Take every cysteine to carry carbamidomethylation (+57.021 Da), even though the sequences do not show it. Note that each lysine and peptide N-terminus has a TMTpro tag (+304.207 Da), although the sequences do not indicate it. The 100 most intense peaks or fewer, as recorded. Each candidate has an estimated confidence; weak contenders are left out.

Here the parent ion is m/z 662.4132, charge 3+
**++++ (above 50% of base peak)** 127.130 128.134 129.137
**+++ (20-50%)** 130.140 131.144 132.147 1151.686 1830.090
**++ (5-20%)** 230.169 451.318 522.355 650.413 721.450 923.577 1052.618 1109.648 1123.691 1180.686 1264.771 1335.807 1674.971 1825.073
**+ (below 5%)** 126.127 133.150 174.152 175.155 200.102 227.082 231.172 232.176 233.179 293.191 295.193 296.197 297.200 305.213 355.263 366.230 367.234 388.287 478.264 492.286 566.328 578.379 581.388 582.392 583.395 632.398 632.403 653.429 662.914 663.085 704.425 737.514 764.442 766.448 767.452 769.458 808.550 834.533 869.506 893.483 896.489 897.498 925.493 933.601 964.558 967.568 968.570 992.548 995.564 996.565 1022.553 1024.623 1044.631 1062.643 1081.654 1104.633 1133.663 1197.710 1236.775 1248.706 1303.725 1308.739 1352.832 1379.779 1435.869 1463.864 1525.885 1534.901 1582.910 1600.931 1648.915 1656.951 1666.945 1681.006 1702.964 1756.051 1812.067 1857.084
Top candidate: KAEDVIAQAK (0.65) or KADEVIAQAK (0.30)
Observed mass: 1984.218 Da
Matched peaks for the leading candidate: 128.134 reporter; 127.130 reporter; 129.137 reporter; 131.144 reporter; 130.140 reporter; 132.147 reporter; 1151.686 b5; 1052.618 b4; 1264.771 b6; 721.450 y4; 522.355 y2; 1335.807 b7; 451.318 y1; 1123.691 a5; 650.413 y3; 834.533 y5; 1463.864 b8; 1534.901 b9; 305.213 whole tag; 1236.775 a6; 737.514 b1; 1024.623 a4; 1248.706 y9; 933.601 y6; 808.550 b2; 1435.869 a8; 200.102 AQ internal; 632.403 y3-H2O; 704.425 y4-NH3; 126.127 reporter; 133.150 reporter

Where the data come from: Protein digestion was performed with trypsin. Source instrument: Orbitrap Exploris 480. Charge deconvolution was applied to those fragments whose charge was readable.